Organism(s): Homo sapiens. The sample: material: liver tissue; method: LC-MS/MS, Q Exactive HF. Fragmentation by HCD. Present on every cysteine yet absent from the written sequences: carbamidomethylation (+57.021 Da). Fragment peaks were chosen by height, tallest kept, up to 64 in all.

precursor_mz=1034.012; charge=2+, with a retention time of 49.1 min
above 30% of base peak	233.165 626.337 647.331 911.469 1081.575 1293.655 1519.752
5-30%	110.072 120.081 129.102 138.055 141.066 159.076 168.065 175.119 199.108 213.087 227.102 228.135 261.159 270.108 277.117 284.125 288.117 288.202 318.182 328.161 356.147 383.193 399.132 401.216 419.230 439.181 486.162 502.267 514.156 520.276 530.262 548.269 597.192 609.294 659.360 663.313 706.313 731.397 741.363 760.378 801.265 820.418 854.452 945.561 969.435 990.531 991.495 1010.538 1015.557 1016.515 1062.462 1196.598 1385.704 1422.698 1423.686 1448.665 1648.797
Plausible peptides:
1) FLGTEPEPDAVGLDSGHIRG - 99%
Molecular formula: C90H139N25O31; Theoretical neutral mass: 2066.0069 Da; Share of listed intensity explained: 75%; From protein: Thiosulfate sulfurtransferase (TST, Q16762)
Fragment assignments: immonium H 110.072 | immonium F 120.081 | internal GT-H2O 141.066 | internal GT 159.076 | internal EP-CO 199.108 | internal PD 213.087 | internal EP 227.102 | internal AVG 228.135 | a2 233.165 | b2 261.159 | internal GTE-H2O 270.108 | internal PDA 284.125 | internal GTE 288.117 | b3 318.182 | internal EPE 356.147 | internal PDAV 383.193 | b4-H2O 401.216 | b4 419.230 | internal PEPD 439.181 | a5 520.276 | b5-H2O 530.262 | b5 548.269 | y6 626.337 | y13++ 647.331 | y7 741.363 | y15++ 760.378 | y8 854.452 | y9 911.469 | y10 1010.538 | y11 1081.575 | y12 1196.598 | y13 1293.655 | y14 1422.698 | b14-H2O 1423.686 | y15 1519.752 | y16 1648.797